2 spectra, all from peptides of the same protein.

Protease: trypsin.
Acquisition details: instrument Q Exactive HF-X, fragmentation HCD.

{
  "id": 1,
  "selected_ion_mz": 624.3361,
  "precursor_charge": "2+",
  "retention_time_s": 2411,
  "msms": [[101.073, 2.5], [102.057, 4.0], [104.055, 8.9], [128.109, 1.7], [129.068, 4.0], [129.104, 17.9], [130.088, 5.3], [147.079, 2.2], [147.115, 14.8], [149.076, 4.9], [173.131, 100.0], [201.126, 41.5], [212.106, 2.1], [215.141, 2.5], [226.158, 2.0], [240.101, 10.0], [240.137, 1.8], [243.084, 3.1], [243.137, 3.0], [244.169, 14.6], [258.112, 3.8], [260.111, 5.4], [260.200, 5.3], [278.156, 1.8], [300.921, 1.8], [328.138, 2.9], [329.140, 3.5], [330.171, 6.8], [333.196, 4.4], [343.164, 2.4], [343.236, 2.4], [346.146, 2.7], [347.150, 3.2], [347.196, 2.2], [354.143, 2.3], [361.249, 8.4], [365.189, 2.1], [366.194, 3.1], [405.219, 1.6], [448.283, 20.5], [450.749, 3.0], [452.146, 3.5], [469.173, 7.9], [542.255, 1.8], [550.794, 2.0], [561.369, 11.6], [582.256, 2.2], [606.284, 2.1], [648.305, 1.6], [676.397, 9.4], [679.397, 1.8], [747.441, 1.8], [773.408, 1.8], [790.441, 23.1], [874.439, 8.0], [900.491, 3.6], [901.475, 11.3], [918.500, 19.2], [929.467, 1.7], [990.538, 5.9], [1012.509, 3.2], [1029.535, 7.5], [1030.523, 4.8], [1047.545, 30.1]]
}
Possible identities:
  SLEQNDLSTLK [very strong]
Assignments:
147.12: y1
260.20: y2
361.25: y3
448.28: y4
561.37: y5
676.40: y6
790.44: y7
918.50: y8
1047.55: y9
201.13: b2
330.17: b3
129.10: y1-18
130.09: y1-17
343.24: y3-18
773.41: y7-17
900.49: y8-18
901.48: y8-17
450.75: y8-18^2
1029.54: y9-18
1030.52: y9-17
173.13: a2
215.14: int. TL
240.10: int. EQ-18
243.14: int. LE
258.11: int. EQ
343.16: int. NDL
101.07: imm Q
102.06: imm E

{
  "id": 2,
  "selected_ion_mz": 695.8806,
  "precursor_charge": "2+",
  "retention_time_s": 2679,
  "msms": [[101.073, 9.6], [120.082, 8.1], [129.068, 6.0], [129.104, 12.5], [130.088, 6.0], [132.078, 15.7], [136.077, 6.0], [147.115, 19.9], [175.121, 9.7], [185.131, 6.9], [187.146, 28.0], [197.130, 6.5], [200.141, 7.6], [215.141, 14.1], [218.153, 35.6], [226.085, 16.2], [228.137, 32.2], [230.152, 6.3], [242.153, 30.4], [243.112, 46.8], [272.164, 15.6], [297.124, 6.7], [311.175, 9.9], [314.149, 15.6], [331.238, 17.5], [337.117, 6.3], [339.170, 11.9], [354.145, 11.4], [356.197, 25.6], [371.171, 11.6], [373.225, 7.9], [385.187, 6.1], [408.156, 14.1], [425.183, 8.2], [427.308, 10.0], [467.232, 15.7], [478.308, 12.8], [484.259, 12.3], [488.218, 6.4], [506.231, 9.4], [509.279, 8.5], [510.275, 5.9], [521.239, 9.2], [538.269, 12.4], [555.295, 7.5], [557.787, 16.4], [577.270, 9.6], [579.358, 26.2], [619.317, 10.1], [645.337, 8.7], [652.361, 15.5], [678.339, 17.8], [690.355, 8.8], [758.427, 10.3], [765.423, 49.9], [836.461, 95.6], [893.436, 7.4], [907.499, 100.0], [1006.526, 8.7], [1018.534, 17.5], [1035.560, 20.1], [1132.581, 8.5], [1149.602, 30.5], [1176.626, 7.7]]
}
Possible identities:
  GAINQAAADTFIAK [very strong]
Assignments:
147.12: y1
218.15: y2
331.24: y3
478.31: y4
579.36: y5
765.42: y7
836.46: y8
907.50: y9
1035.56: y10
1149.60: y11
129.07: b2
242.15: b3
356.20: b4
484.26: b5
555.30: b6
129.10: y1-18
130.09: y1-17
200.14: y2-18
1018.53: y10-17
509.28: y10-18^2
1132.58: y11-17
339.17: b4-17
467.23: b5-17
538.27: b6-17
101.07: a2
185.13: int. AI
228.14: int. IN
243.11: int. NQ
314.15: int. NQA
385.19: int. NQAA
120.08: imm F

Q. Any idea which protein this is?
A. Phosphoketolase family protein (C122C_1576, A0A9Q3SWF7, Leuconostoc gasicomitatum).

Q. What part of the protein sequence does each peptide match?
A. SLEQNDLSTLK (320-330), GAINQAAADTFIAK (773-786).

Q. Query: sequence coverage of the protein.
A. 25 of its 817 residues (3%).